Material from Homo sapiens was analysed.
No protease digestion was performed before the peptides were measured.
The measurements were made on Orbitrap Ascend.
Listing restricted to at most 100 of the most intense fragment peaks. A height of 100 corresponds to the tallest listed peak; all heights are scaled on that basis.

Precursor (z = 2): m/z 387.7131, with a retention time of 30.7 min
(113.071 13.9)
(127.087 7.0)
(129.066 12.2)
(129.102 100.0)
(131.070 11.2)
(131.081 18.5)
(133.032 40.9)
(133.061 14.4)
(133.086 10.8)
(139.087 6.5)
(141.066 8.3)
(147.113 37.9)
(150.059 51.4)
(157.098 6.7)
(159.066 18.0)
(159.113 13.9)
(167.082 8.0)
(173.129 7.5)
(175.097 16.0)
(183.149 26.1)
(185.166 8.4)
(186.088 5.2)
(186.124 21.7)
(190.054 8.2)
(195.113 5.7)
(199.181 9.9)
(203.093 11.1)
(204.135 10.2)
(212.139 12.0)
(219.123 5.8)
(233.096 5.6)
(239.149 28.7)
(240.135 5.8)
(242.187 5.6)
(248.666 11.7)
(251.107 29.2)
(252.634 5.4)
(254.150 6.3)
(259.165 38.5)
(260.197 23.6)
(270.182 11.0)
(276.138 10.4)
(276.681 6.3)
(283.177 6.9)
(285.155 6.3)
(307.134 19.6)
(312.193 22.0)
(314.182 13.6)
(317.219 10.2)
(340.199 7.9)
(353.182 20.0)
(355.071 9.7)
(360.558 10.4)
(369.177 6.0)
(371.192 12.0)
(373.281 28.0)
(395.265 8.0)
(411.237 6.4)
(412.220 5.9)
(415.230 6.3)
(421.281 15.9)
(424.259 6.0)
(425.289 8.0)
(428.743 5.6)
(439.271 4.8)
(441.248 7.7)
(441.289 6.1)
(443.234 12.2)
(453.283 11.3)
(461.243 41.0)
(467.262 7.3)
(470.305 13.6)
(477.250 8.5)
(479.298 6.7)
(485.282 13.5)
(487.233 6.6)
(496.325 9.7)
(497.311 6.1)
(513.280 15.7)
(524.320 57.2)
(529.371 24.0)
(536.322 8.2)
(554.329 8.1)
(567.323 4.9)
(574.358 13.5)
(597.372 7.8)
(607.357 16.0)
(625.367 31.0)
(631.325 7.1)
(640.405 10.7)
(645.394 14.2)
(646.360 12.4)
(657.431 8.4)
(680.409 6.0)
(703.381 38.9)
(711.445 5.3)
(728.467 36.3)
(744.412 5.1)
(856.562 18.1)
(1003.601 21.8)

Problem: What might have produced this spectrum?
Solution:
1. AGGKPITM [0.99]

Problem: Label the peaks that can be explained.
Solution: 129.07 = b2, 150.06 = y1, 186.09 = b3, 233.10 = y2-H2O, 251.11 = y2, 254.15 = b6-NH3^2+, 283.18 = int(GKP), 312.19 = int(PIT), 314.18 = b4, 340.20 = int(GGKP), 411.24 = b5, 443.23 = y4-H2O, 461.24 = y4, 496.33 = a6, 524.32 = b6, 597.37 = a7, 607.36 = b7-H2O, 625.37 = b7, 646.36 = y6, 703.38 = y7

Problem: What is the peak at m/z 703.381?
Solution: That's y7 at m/z 703.381, in other words the last 7 residues (GGKPITM), charge 1+.

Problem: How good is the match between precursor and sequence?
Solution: Since the calculated m/z is 387.7126, the error works out to +1.4 ppm.

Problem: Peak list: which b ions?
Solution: b2, b3, b4, b5, b6 and b7.